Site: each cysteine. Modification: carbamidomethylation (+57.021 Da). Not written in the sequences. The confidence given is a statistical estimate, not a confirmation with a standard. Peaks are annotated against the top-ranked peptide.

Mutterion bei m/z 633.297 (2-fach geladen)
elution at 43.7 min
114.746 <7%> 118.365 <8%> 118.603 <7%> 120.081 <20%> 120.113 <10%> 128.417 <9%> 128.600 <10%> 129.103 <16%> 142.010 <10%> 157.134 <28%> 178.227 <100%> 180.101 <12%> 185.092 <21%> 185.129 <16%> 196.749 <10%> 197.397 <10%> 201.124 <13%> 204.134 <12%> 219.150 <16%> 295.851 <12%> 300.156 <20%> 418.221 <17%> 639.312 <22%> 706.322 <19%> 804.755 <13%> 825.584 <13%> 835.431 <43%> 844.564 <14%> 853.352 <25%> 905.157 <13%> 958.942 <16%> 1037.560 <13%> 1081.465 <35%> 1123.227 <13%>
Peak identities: 204.13: y2, 706.32: y6, 853.35: y7, 1081.47: y9, 185.13: b2, 300.16: b3, 129.10: y1-H2O, 157.13: a2
Ranking: {"ALDLM(+15.99)CNVEGK": "near certain"}
Mods: oxidation on M5
Formula: C51H88N14O19S2
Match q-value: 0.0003
Measured neutral mass: 1264.579 Da
Order not fixed by the main ion series: A1-L2, C6-E9, G10-K11

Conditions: The biological material was derived from Plasmodium berghei ANKA. The study examines how the cGMP-dependent protein kinase PKG controls calcium signals in malaria parasites through its partner protein ICM1. Phosphoproteomic analysis in Plasmodium berghei gametocytes maps a densely phosphorylated ICM1 region whose phosphorylation depends on PKG activity. The sample: strain: ANKA. Protease: trypsin. Spectrometer: Orbitrap Fusion Lumos.